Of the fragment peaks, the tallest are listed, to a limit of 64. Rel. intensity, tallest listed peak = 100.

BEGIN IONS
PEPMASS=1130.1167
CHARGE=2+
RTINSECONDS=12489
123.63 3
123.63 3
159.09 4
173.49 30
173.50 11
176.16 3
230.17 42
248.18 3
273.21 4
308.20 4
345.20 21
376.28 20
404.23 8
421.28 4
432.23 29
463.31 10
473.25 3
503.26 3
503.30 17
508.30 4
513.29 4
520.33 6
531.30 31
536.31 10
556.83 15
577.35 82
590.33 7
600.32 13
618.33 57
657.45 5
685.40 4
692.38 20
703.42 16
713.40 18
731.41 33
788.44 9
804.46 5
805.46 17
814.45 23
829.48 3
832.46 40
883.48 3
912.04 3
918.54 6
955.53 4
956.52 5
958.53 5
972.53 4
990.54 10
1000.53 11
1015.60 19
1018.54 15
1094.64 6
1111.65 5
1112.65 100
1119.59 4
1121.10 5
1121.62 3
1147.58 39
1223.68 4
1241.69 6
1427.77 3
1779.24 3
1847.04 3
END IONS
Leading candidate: [TMT6plex]-DSVSITWEPPLLDGGSK[TMT6plex] (99%)
Modifications: a TMT 6/10/11-plex tag on the N-terminus and a TMT 6/10/11-plex tag on K17
Monoisotopic mass: 2258.2200 Da
Error: -0.5 ppm
Intensity explained: 88%
Bond coverage: 16 of 16
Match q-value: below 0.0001
Observed mass: 2258.219 Da
Order not fixed by the main ion series: none
Assigned peaks: {"1112.65": "y9", "577.35": "y4", "618.33": "b4", "230.17": "intact tag", "832.46": "b6", "1147.58": "b8", "731.41": "b5", "531.30": "b3", "432.23": "b2", "814.45": "b6-H2O", "345.20": "b1", "376.28": "y1", "692.38": "y5", "1015.60": "y8", "713.40": "b5-H2O", "503.30": "a3", "805.46": "y6", "703.42": "a5", "556.83": "y9++", "1018.54": "b7", "600.32": "b4-H2O", "1000.53": "b7-H2O", "990.54": "a7", "463.31": "y2", "536.31": "int PPLLD", "788.44": "y6-NH3", "404.23": "a2", "590.33": "a4", "918.54": "y7", "1094.64": "y9-H2O", "1241.69": "y10", "520.33": "y3", "1121.10": "p-H2O++", "804.46": "a6", "513.29": "b3-H2O", "1223.68": "y10-H2O", "308.20": "int PPL", "1119.59": "a8", "508.30": "y8++", "159.09": "imm W", "421.28": "int PPLL", "1427.77": "y11"}

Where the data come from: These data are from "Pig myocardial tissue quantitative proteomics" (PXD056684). The sample derives from Sus scrofa domesticus. Sample details: strain: Large White; material: myocardial tissue. Protease: trypsin. Spectra were recorded on Orbitrap Fusion using HCD fragmentation.